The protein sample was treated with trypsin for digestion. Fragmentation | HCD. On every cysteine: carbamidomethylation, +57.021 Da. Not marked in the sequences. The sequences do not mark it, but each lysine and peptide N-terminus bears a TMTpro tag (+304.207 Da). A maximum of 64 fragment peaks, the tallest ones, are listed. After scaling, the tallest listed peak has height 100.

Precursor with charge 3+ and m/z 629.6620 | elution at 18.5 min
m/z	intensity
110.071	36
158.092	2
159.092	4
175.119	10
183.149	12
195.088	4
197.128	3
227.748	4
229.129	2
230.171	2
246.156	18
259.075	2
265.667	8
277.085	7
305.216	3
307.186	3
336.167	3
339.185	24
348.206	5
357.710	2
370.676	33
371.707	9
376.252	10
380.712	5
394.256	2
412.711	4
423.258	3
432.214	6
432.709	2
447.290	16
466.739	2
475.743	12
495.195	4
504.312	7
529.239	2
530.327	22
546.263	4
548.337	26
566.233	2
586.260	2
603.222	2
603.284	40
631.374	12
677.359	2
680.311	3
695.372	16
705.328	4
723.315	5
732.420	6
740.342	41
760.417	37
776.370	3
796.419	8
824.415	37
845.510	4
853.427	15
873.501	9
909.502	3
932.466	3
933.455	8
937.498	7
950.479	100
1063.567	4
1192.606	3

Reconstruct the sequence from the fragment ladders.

A precursor at m/z 629.6620 with charge 3+ means a neutral mass of 1885.964 Da.

From a start of water plus a proton (19.018), the y ions read from the C-terminal end:
y1 175.119: +156.101 = R
y2 246.156: +71.037 = A
y(n) 546.263: +300.107 = possibly H + Y, or N + W
y(n) 603.284: +57.021 = G
y(n) 740.342: +137.058 = H
y(n) 853.427: +113.085 = L/I
y(n) 950.479: +97.052 = P
y(n) 1063.567: +113.088 = L/I
y(n) 1192.606: +129.039 = E
MH+ - last y ion: 694.37 = an unassigned stretch

Starting from a proton (1.007), the b series reads from the N-terminus:
b1 376.252: +375.245 = A with the terminal +304.21
b2 447.290: +71.038 = A
b3 548.337: +101.047 = T
b4 695.372: +147.035 = M(+15.99)
b5 824.415: +129.043 = E
b6 937.498: +113.083 = L/I

Combined: AATM(+15.99)ELPLHG(300.107 Da)AR. These steps give only the mass of each gap. Mass does not tell L from I, so L stands for either.

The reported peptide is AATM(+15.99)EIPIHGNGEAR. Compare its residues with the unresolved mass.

NGE accounts for the 300.107 gap (calc. 300.107).
Total: 1885.964 Da calculated, 1885.964 Da from the precursor.

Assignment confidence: near certain
Fragment matches: y_9+ = 950.479; y_7+ = 740.342; y_6+ = 603.284; b_5+ = 824.415; b_5-CH4SO+ = 760.417; immonium H = 110.071; y_7++ = 370.676; b_3+ = 548.337; b_3-H2O+ = 530.327; y_2+ = 246.156; b_2+ = 447.290; b_4+ = 695.372; y_8+ = 853.427; b_4-CH4SO+ = 631.374; y_9++ = 475.743; y_1+ = 175.119; b_1+ = 376.252; b_6-CH4SO+ = 873.501; a_5+ = 796.419; y_9-NH3+ = 933.455; b_6+ = 937.498; int. M(+15.99)E = 277.085; y_7-NH3+ = 723.315; int. PIH = 348.206; int. HG = 195.088; y_5+ = 546.263; y_10+ = 1063.567; a_6+ = 909.502; y_9-H2O+ = 932.466; tag ion = 305.216; y_11+ = 1192.606; y_6-NH3+ = 586.260; y_5-NH3+ = 529.239; y_1-NH3+ = 158.092; b_4-H2O+ = 677.359; y_2-NH3+ = 229.129; y_9-H2O++ = 466.739; int. M(+15.99)E-H2O = 259.075